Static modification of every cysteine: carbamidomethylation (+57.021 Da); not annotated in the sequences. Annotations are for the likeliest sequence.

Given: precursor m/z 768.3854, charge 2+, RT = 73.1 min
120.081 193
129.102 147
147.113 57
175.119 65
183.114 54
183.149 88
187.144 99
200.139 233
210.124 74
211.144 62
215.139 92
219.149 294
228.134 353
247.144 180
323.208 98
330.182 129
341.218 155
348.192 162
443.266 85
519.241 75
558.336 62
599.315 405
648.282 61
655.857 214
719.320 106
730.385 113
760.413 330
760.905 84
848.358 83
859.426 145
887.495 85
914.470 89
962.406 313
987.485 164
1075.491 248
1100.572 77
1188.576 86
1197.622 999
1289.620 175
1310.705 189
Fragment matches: imm(F) (120.081), y1-H2O (129.102), y1 (147.113), a2 (219.149), b2 (247.144), b3-H2O (330.182), int. LLN (341.218), b3 (348.192), b4-H2O (443.266), y5 (519.241), y6 (648.282), y7 (719.320), y8 (848.358), y9 (962.406), y10 (1075.491), y11 (1188.576), y12 (1289.620)
Leading candidate: FVTLLNEAEGDAEK (0.99)
Mods: none; Molecular formula: C67H106N16O25; Matched intensity: 38%; Cleavages seen: 9 of 13; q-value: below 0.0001; Neutral mass: 1534.756 Da; Residues the ladder does not order: F1-V2, G10-E13

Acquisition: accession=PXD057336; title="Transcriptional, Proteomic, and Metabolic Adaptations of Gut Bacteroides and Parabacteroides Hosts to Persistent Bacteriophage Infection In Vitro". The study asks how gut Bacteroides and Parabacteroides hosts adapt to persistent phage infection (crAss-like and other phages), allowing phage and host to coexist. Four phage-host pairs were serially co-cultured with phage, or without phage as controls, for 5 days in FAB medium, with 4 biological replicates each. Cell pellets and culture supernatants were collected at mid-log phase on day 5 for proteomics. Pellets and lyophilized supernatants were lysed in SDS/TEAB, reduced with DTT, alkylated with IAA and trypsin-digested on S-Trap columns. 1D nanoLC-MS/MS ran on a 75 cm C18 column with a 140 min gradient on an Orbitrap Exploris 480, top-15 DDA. Digested with trypsin. Spectra from Orbitrap Exploris 480, fragmentation method HCD.